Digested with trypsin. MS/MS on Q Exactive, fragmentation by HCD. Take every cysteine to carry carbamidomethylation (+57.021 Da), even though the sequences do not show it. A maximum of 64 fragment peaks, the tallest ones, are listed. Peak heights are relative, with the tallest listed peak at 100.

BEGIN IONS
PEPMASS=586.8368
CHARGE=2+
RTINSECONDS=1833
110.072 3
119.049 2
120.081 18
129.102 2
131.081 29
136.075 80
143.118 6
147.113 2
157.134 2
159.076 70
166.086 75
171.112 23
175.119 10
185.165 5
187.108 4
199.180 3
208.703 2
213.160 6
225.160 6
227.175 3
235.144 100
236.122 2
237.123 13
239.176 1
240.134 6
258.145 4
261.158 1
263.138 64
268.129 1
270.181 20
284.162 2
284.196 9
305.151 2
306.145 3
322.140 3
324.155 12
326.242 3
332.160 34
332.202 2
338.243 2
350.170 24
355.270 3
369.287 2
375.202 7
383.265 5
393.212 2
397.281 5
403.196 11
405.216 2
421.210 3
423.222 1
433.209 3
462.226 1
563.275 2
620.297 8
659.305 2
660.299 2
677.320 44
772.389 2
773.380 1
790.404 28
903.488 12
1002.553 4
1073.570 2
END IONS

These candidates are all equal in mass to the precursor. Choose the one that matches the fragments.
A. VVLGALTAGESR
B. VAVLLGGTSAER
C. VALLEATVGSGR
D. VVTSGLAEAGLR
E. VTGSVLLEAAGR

B fits best. Totals of matched b and y ions: 2 for A, 12 for B, 5 for C, 1 for D and 2 for E.

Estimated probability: 0.99
Annotation: 143.118 [a2] | 171.112 [b2] | 175.119 [y1] | 270.181 [b3] | 284.196 [int. AVL] | 326.242 [int. VLL] | 355.270 [a4] | 375.202 [y3] | 383.265 [b4] | 397.281 [int. AVLL] | 462.226 [y4] | 563.275 [y5] | 620.297 [y6] | 659.305 [y7-H2O] | 660.299 [y7-NH3] | 677.320 [y7] | 772.389 [y8-H2O] | 773.380 [y8-NH3] | 790.404 [y8] | 903.488 [y9] | 1002.553 [y10]